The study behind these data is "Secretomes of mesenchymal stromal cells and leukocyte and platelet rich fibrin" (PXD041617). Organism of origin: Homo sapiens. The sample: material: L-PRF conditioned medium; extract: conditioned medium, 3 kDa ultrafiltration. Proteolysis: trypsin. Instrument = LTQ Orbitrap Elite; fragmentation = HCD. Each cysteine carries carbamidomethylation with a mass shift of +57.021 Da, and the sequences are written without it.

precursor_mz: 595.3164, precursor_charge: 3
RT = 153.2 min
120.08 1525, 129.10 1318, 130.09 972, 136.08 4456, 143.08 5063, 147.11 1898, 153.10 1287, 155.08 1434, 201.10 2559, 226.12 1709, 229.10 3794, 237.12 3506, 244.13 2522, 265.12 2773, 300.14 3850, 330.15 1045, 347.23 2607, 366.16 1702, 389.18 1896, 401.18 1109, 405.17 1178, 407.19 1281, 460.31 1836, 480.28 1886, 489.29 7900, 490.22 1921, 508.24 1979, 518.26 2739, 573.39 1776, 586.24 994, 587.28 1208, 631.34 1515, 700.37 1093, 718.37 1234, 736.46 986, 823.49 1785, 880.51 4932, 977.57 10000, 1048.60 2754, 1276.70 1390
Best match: [+43.0058]-VTYTPMAPGSYLISIK, 0.90
Mods: carbamylation on the N-terminus
Elemental formula: C82H130N18O24S
Mass error: +2.7 ppm
Matched intensity: 92%
Backbone bonds with an ion: 13 of 15
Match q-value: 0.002
Protein: Filamin-A (FLNA, P21333)
Precursor neutral mass: 1782.927 Da
Assigned peaks: 147.11: y1 | 347.23: y3 | 460.31: y4 | 573.39: y5 | 736.46: y6 | 823.49: y7 | 880.51: y8 | 977.57: y9 | 489.29: y9(2+) | 1048.60: y10 | 1276.70: y12 | 143.08: b1 | 244.13: b2 | 407.19: b3 | 508.24: b4 | 129.10: y1-18 | 130.09: y1-17 | 480.28: y9-18(2+) | 226.12: b2-18 | 389.18: b3-18 | 587.28: b5-18 | 155.08: PG internal | 201.10: PM-28 internal | 229.10: PM internal | 237.12: TY-28 internal | 265.12: TY internal | 300.14: PMA internal | 330.15: TPM internal | 366.16: TYT internal | 401.18: TPMA internal | 405.17: PGSY internal | 518.26: PGSYL internal | 631.34: PGSYLI internal | 136.08: imm. Y